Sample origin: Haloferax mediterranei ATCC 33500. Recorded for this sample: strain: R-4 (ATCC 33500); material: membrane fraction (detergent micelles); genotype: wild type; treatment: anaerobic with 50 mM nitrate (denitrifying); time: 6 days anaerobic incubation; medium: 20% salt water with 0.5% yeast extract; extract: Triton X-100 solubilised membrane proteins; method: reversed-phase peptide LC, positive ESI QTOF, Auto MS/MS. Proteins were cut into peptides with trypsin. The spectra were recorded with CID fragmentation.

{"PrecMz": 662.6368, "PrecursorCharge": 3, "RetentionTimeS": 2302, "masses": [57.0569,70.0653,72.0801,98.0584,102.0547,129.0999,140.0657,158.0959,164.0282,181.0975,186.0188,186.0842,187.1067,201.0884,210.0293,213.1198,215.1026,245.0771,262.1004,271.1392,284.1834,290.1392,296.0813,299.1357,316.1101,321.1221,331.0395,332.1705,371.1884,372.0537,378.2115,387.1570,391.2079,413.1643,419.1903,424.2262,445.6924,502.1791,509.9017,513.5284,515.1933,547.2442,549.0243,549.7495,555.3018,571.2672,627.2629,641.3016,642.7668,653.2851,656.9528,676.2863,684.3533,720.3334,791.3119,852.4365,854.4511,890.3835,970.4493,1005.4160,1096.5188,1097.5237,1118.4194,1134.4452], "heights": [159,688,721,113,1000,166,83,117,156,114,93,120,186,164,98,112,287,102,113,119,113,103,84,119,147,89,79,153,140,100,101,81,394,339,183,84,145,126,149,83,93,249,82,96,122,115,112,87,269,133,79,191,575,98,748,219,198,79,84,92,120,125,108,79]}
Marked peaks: immonium P at 70.0653, immonium V at 72.0801, immonium E at 102.0547, y3-H2O²⁺ at 201.0884, y2 at 290.1392, AED internal at 316.1101, PATT internal at 371.1884, y6-H2O²⁺ at 387.1570, PAED internal at 413.1643, y3 at 419.1903, y7²⁺ at 445.6924, DEQE internal at 502.1791, y4 at 547.2442, b6 at 555.3018, PATTAE internal at 571.2672, PAEDVD internal at 627.2629, y11-H2O²⁺ at 642.7668, parent-NH3³⁺ at 656.9528, y5 at 676.2863, b7 at 684.3533, y6 at 791.3119, b9 at 852.4365, y7 at 890.3835, y8 at 1005.4160, b11 at 1096.5188, b11 13C at 1097.5237, y9 at 1134.4452
Putative peptide: IPATTAEPAEDVDEQEDR (high)
Monoisotopic mass: 1984.8862 Da | Share of listed intensity explained: 60% | Bond coverage: 10 of 17 | Species: Haloferax mediterranei | Measured neutral mass: 1984.889 Da | Residues whose order the peaks leave open: I1-A6, P8-A9, D17-R18